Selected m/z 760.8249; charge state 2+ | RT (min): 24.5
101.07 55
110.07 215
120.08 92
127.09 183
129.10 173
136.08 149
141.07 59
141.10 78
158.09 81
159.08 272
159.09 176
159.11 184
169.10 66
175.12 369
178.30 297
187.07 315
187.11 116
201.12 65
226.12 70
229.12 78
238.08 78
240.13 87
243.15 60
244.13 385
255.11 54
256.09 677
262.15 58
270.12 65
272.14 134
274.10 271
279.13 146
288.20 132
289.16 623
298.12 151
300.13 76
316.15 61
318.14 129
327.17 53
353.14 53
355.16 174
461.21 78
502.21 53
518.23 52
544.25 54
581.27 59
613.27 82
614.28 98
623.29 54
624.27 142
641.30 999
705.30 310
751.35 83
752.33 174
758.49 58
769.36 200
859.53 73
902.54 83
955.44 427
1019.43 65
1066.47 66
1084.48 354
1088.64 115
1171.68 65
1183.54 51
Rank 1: DASVEWQPM[Oxidation]GDNR - 99%
Mods: oxidation on M9; Formula: C62H93N19O24S; Mass error: -0.6 ppm; Share of listed intensity explained: 57%; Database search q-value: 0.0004
Fragment assignments: y6-CH4SO (641.30), b3-H2O (256.09), y2 (289.16), y8-CH4SO (955.44), y1 (175.12), y9-CH4SO (1084.48), b2 (187.07), y6 (705.30), a2 (159.08), b3 (274.10), y7-CH4SO (769.36), imm W (159.09), b4-H2O (355.16), y10^2 (624.27), y2-NH3 (272.14), y1-NH3 (158.09), y4 (461.21), y8 (1019.43), int. SVE (316.15), imm Q (101.07), y5-CH4SO (544.25), b5 (502.21), y10-CH4SO (1183.54)

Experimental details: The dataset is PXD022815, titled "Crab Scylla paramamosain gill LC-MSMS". Derived from Scylla paramamosain. The protein sample was treated with trypsin for digestion. Instrument used: Orbitrap Fusion Lumos. Fragmentation used: HCD.